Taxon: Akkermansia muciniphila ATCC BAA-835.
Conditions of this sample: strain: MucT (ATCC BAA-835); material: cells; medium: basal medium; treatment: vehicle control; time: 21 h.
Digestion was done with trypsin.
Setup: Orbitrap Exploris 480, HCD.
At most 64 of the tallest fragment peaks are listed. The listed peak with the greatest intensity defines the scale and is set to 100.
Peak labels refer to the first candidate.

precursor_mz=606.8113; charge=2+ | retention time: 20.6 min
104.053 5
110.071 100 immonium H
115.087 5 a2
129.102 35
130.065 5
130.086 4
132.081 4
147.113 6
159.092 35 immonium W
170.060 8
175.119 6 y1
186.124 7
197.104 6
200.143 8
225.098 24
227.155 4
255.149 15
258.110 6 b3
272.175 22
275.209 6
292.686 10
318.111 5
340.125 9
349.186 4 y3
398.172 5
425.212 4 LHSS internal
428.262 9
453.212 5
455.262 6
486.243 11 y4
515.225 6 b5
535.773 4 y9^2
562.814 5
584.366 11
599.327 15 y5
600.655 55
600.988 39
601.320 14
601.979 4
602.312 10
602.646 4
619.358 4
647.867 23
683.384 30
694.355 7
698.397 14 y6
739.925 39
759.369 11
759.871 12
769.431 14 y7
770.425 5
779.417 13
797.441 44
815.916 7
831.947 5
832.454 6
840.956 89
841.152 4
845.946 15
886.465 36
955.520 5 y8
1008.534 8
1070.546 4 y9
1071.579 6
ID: AADWAVLHSSR, very high
Mods: none
Calculated monoisotopic mass: 1211.6047 Da
Precursor mass error: +2.7 ppm
Cleavages seen: 8 of 10
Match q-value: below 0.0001
Protein match: Abhydrolase family protein (Amuc_1391, B2UKU2)
Protein positions: 32-42
Probable second peptide in the scan: HSDLAGLVTQPDRPVGR [z=3] - b2 225.098, b3 340.125, y4 428.262, b4 453.212, y5 584.366, b7 694.355